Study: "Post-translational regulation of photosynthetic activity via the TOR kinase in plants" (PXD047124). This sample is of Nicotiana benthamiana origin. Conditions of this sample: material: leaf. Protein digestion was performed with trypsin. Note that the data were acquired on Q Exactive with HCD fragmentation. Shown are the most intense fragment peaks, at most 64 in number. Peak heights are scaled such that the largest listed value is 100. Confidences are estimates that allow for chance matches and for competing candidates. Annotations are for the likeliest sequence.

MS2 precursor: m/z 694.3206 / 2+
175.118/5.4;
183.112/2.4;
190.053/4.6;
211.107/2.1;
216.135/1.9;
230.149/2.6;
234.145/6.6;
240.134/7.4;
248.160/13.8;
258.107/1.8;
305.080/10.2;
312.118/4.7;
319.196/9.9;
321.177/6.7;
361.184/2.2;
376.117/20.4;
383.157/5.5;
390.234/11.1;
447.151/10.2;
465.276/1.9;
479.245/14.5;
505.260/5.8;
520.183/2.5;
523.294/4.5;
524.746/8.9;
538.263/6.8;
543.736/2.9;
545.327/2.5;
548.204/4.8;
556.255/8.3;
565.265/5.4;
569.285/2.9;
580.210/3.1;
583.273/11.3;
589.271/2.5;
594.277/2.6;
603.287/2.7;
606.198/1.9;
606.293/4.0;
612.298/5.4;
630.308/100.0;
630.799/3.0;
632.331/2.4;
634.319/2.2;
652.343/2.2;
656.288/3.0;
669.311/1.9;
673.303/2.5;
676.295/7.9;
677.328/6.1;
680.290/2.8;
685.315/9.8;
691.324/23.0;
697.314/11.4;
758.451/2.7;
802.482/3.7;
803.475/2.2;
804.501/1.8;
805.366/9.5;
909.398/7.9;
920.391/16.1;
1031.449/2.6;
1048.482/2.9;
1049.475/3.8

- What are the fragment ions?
  y2 +SK: 234.145
y3 +S: 321.177
y5 +GT: 479.245
y6 +D: 594.277
y7 +P: 691.324
y8 +N: 805.366
y9 +D: 920.391
y10 +K: 1048.482
y10^2+: 524.746
y11^2+ +E: 589.271
b2 +(pyro)-QV: 211.107
b5 +EKD: 583.273
b6 +N: 697.314
b8 +PD: 909.398
y2-H2O: 216.135
y10-NH3: 1031.449
b5-H2O: 565.265
b6-NH3: 680.290
a2: 183.112
parent-H2O^2+: 685.315

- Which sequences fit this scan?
    (pyro)-QVEKDNPDGTSSK: near certain

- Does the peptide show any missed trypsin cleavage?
  n = 1; after K4.

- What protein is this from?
  FHA domain-containing protein DDL isoform X1 (LOC104245935, A0A1U7YA21, Nicotiana sylvestris), residues 463 to 475 (not unique: other genes encoding it, 1).

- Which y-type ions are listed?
  y2, y3, y5, y6, y7, y8, y9, y10 and y11.

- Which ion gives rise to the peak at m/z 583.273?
  The peak at m/z 583.273 is b5: the first 5 residues (QVEKD), charge 1+.